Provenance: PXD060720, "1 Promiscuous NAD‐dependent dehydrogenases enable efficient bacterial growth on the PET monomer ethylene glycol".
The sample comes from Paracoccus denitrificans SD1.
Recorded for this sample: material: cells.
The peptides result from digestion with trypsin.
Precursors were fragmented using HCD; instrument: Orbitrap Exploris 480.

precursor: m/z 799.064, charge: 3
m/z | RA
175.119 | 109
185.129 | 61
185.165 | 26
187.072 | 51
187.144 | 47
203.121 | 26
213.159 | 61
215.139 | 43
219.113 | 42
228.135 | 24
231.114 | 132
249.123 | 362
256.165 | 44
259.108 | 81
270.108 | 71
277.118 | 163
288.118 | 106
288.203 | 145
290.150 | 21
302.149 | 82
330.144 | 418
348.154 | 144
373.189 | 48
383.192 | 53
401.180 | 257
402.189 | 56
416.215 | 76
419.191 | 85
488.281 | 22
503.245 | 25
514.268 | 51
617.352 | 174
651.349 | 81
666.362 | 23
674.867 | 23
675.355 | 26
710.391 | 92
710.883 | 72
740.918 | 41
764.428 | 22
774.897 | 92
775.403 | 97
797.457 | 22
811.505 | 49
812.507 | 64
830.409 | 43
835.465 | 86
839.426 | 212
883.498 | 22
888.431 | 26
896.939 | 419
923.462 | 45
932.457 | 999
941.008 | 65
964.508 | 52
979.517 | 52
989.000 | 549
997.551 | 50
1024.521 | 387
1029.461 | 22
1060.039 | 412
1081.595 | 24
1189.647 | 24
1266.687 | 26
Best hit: EFAALADEEADRIEAIYAELR (0.99)
Modifications: none; Elemental formula: C105H163N27O37; Intensity explained: 81%; Cleavages seen: 17 of 20; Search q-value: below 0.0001; From protein: Filamentation induced by cAMP protein Fic (Pden_1534, A1B290); Neutral mass: 2394.170 Da
Assigned peaks:
y1+: 175.119
y2+: 288.203
y4+: 488.281
y5+: 651.349
y6+: 764.428
y7+: 835.465
y8+: 964.508
y10++: 617.352
y11++: 674.867
y12++: 710.391
y13++: 774.897
y14++: 839.426
y15++: 896.939
y16++: 932.457
y17++: 989.000
y18++: 1024.521
y19++: 1060.039
b2+: 277.118
b3+: 348.154
b4+: 419.191
y11-NH3++: 666.362
y14-H2O++: 830.409
y15-NH3++: 888.431
y16-H2O++: 923.462
b2-H2O+: 259.108
b3-H2O+: 330.144
b4-H2O+: 401.180
b5-H2O+: 514.268
b10-H2O+: 1029.461
a2+: 249.123
internal-AL: 185.129
internal-AD: 187.072
internal-FA: 219.113
internal-AAL: 256.165
internal-FAA: 290.150
y13++ M+1: 775.403